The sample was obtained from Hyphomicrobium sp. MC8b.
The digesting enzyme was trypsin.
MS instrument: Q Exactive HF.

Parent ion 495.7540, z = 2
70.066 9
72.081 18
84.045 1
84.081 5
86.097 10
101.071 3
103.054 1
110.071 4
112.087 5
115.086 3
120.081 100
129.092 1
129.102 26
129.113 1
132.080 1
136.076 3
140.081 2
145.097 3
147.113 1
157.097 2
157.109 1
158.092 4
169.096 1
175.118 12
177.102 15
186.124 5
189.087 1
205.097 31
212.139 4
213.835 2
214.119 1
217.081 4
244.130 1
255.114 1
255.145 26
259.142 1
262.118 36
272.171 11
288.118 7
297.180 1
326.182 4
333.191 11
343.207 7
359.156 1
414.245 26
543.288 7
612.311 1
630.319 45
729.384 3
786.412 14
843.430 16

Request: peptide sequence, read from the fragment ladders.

Since the precursor at m/z 495.7540 has charge 2+, its neutral mass is 989.493 Da.

Here is the y series, read from the C-terminus and starting from water plus a proton (19.018):
y1 175.118: +156.100 = R
y2 272.171: +97.053 = P
y3 343.207: +71.036 = A
y4 414.245: +71.038 = A
y5 543.288: +129.043 = E
y6 630.319: +87.031 = S
y7 729.384: +99.065 = V
y8 786.412: +57.028 = G
y9 843.430: +57.018 = G
Remainder from the last y ion to MH+: 147.07 = F

The b series is read from the N-terminus and starts from a proton (1.007):
b2 205.097: +204.090 = tentatively F + G, order unknown
b3 262.118: +57.021 = G

Match = FGGVSEAAPR, mass (calc.) = 989.493 Da.

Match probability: 99%
Ions assigned: 70.066 -> Imm-P | 72.081 -> Imm-V | 84.045 -> Imm-E-H2O | 112.087 -> Imm-R-NH3 | 120.081 -> Imm-F | 129.102 -> internal GV-CO | 129.113 -> Imm-R | 157.097 -> internal GV | 157.109 -> y1-H2O | 158.092 -> y1-NH3 | 169.096 -> internal AP | 175.118 -> y1 | 177.102 -> a2 | 189.087 -> internal SE-CO | 205.097 -> b2 | 214.119 -> internal GGV | 217.081 -> internal SE | 244.130 -> internal GVS | 255.145 -> y2-NH3 | 262.118 -> b3 | 272.171 -> y2 | 288.118 -> internal SEA | 326.182 -> y3-NH3 | 343.207 -> y3 | 359.156 -> internal SEAA | 414.245 -> y4 | 543.288 -> y5 | 612.311 -> y6-H2O | 630.319 -> y6 | 729.384 -> y7 | 786.412 -> y8 | 843.430 -> y9